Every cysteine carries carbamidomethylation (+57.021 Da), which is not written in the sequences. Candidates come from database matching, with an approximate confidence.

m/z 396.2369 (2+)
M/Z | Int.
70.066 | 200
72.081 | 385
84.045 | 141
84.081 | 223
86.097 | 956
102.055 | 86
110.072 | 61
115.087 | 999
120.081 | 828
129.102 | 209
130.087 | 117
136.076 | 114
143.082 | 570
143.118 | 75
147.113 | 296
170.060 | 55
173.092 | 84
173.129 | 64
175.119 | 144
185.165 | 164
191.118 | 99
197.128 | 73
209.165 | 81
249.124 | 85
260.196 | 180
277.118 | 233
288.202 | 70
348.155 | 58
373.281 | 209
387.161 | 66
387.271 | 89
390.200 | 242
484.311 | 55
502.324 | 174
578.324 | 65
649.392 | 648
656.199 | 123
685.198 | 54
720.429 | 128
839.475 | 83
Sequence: AAFELLK 99%
Calculated monoisotopic mass: 790.4589 Da
Intensity explained: 75%
Cleavages seen: 6 of 6
Residues the ladder does not order: none
Fragment annotation:
y1 +K 147.11
y2 +L 260.20
y3 +L 373.28
y4 +E 502.32
y5 +F 649.39
y6 +A 720.43
b2 +AA 143.08
y1-H2O 129.10
y1-NH3 130.09
y4-H2O 484.31
a2 115.09
int(FE-CO) 249.12
int(FE) 277.12
int(AFE) 348.16
int(FEL) 390.20
imm. E-H2O 84.05
imm. K-NH3 84.08
imm. L/I 86.10
imm. E 102.06
imm. F 120.08

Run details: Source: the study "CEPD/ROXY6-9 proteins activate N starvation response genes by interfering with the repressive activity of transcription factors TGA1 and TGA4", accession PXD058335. The biological material was derived from Arabidopsis thaliana. Recorded for this sample: strain: Col-0; material: root; treatment: biotin 150 µM, 1 h; extract: streptavidin pull-down of biotinylated proteins. Digestion was done with trypsin. Spectra were acquired on Q Exactive HF. Note that fragments of known charge are reported as if singly charged.